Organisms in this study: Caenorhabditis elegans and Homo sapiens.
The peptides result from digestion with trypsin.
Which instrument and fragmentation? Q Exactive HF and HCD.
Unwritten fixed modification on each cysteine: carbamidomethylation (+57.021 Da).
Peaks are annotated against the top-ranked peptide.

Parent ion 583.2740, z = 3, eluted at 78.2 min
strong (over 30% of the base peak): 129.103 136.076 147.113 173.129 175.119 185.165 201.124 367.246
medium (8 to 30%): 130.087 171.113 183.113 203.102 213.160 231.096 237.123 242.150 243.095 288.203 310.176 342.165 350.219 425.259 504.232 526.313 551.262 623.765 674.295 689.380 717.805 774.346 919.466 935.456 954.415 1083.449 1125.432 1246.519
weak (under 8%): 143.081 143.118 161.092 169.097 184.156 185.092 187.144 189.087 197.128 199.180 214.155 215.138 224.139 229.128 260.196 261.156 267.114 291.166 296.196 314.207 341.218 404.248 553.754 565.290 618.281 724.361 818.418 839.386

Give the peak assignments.
y1+ +K at 147.113 | y2+ +Y at 310.176 | y5+ +REE at 724.361 | y6+ +D at 839.386 | y7+ +D at 954.415 | y8+ +E at 1083.449 | y9+ +Y at 1246.519 | y9++ at 623.765 | y10++ +T at 674.295 | y11++ +S at 717.805 | y12++ +I at 774.346 | b2+ +SL at 201.124 | b3+ +I at 314.207 | y1-H2O+ at 129.103 | y1-NH3+ at 130.087 | b2-H2O+ at 183.113 | b3-H2O+ at 296.196 | a2+ at 173.129 | internal-ST-CO at 161.092 | internal-ST at 189.087 | imm Y at 136.076

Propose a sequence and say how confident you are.
SLISTYEDDREEYK (secure, 99%)